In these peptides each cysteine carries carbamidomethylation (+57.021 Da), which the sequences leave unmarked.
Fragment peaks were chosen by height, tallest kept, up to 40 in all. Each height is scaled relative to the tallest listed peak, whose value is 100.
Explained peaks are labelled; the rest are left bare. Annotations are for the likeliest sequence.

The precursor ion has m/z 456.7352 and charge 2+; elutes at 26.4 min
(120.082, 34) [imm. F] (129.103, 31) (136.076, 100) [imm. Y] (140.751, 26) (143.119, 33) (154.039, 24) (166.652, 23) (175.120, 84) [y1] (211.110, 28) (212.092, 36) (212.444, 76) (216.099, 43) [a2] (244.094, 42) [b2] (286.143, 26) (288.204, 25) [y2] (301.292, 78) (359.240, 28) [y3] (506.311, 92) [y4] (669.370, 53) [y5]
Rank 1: NEYFALR, probability 0.99
Formula: C42H61N11O12 | Precursor error: +6.3 ppm | Cleavages seen: 5 of 6 | From protein: Protocadherin gamma-C3 (PCDHGC3, Q9UN70) | Position in protein: 177-183 | Protein's organism: Homo sapiens | Neutral mass: 911.456 Da | Order taken from the database: N1-E2

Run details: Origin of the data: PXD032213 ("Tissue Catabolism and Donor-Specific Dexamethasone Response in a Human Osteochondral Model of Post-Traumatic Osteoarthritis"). Sample from Homo sapiens. Sample details: material: explant culture medium; clinical group: normal (Collins grade 0-1); treatment: no treatment; time: pooled medium days 3-21; medium: low-glucose phenol red-free DMEM. Peptides were generated by digestion with trypsin. For these measurements the instrument was Q Exactive HF-X and fragmentation was done by HCD.